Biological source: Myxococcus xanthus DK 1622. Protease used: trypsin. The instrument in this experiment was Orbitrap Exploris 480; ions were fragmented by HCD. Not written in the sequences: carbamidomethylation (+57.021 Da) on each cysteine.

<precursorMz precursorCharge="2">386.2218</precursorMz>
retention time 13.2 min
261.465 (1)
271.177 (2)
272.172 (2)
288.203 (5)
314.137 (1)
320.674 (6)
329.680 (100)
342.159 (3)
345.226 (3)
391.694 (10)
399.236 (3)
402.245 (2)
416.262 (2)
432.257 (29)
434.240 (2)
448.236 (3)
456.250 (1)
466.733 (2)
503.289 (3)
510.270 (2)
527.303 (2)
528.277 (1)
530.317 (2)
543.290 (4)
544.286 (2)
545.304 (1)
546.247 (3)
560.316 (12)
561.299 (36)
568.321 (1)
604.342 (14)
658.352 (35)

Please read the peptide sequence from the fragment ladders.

Converting the precursor at m/z 386.2218 (2+) to neutral mass gives 770.429 Da.

y series from the C-terminal end, starting value H2O + H+ (19.018):
y2 288.203: +269.185 = a mass that would fit L/I + R
y3 345.226: +57.023 = G
y4 432.257: +87.031 = S
y5 561.299: +129.042 = E
y6 658.352: +97.053 = P
End of the y ladder to MH+: 113.08 = L/I

The steps fix LPESG{269.185}, where a mass stands for residues that they leave open. Mass does not tell L from I, so L stands for either.

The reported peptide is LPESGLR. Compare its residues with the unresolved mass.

LR weighs 269.185, for the gap of 269.185.
Whole peptide: calculated 770.429 Da, measured 770.429.

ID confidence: 99%
Assignments:
271.177: y2-NH3
288.203: y2
314.137: int(PES)
320.674: y6-H2O++
329.680: y6++
345.226: y3
432.257: y4
543.290: y5-H2O
561.299: y5
658.352: y6